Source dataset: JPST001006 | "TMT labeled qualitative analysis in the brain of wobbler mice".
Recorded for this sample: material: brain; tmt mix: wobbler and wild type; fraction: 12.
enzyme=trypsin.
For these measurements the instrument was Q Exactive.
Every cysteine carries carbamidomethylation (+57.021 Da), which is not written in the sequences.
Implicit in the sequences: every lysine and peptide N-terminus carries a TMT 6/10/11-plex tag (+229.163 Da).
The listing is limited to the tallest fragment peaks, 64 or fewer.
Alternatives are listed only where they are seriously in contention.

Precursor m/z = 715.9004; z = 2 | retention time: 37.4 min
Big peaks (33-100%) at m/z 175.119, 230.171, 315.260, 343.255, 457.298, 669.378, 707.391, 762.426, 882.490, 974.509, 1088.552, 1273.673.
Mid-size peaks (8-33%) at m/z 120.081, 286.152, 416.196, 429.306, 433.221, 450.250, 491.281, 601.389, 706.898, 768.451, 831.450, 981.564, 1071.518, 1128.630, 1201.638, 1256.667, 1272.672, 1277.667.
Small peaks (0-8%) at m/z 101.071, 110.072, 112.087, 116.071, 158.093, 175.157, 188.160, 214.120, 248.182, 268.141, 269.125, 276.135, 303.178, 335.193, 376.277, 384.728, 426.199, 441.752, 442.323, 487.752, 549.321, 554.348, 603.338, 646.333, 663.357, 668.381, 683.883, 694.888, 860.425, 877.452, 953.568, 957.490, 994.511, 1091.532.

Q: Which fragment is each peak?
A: 175.119 [y1 +R] | 303.178 [y2 +Q] | 450.250 [y3 +F] | 549.321 [y4 +V] | 663.357 [y5 +N] | 762.426 [y6 +V] | 877.452 [y7 +D] | 974.509 [y8 +P] | 487.752 [y8++] | 1088.552 [y9 +N] | 343.255 [b1 +L] | 457.298 [b2 +N] | 554.348 [b3 +P] | 669.378 [b4 +D] | 768.451 [b5 +V] | 882.490 [b6 +N] | 981.564 [b7 +V] | 1128.630 [b8 +F] | 158.093 [y1-NH3] | 286.152 [y2-NH3] | 433.221 [y3-NH3] | 646.333 [y5-NH3] | 860.425 [y7-NH3] | 957.490 [y8-NH3] | 1071.518 [y9-NH3] | 315.260 [a1] | 429.306 [a2] | 953.568 [a7] | 706.898 [precursor-H2O++] | 707.391 [precursor-NH3++] | 214.120 [internal-VN] | 276.135 [internal-FQ] | 426.199 [internal-NPDV] | 101.071 [imm. Q] | 112.087 [imm. R-NH3] | 120.081 [imm. F] | 230.171 [cleaved tag]

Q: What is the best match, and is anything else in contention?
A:
1) LNPDVNVFQR, probability 99%